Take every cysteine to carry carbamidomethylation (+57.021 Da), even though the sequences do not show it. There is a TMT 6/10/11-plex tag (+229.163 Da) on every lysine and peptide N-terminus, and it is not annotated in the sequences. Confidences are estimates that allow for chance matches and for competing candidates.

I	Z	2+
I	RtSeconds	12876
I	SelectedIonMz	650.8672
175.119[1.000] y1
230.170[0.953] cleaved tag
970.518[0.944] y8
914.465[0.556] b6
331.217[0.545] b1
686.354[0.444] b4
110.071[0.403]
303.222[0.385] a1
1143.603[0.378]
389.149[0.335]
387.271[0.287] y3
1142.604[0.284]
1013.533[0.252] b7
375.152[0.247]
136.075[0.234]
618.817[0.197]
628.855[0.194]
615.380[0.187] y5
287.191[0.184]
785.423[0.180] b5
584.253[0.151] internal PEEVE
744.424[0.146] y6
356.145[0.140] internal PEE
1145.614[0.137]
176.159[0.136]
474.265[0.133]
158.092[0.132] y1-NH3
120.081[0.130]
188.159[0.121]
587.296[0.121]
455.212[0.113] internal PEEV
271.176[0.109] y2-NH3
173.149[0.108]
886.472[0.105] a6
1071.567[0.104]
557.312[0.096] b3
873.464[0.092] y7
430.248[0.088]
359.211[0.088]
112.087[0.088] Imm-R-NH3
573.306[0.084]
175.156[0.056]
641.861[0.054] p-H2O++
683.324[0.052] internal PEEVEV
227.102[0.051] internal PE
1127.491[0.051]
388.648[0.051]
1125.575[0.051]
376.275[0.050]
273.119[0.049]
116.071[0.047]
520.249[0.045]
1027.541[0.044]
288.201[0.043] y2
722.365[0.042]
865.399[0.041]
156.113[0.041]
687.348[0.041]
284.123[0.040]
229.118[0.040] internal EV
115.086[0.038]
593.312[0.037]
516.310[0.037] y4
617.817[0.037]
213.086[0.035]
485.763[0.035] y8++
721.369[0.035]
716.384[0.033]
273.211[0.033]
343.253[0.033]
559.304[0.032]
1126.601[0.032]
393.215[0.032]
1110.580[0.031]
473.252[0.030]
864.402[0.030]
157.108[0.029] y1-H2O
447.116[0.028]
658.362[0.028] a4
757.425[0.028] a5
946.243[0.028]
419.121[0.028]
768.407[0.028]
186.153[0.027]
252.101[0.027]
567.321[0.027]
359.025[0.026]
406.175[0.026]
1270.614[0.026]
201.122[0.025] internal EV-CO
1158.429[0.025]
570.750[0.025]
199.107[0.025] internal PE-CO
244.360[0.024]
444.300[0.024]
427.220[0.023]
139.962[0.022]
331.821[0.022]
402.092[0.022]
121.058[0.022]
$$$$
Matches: {"TPEEVEVIR": "very high, 99%"}
Chemical formula: C54[13C]4H98N13[15N]O19
Mass error: -3.0 ppm
Bonds covered: 8 of 8
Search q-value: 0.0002
Taxon: Chlamydomonas reinhardtii
Precursor neutral mass: 1299.720 Da
Stretches of unproven order: none

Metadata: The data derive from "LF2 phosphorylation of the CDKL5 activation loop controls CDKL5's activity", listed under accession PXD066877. The sample under study is from Chlamydomonas reinhardtii. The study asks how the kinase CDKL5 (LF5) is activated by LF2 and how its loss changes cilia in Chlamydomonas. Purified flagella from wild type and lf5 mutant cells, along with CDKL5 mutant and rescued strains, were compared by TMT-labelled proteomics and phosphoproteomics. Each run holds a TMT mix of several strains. Sample details: method: TMT 6-plex, Q Exactive Plus. Protein cleavage by trypsin. Fragmented by HCD.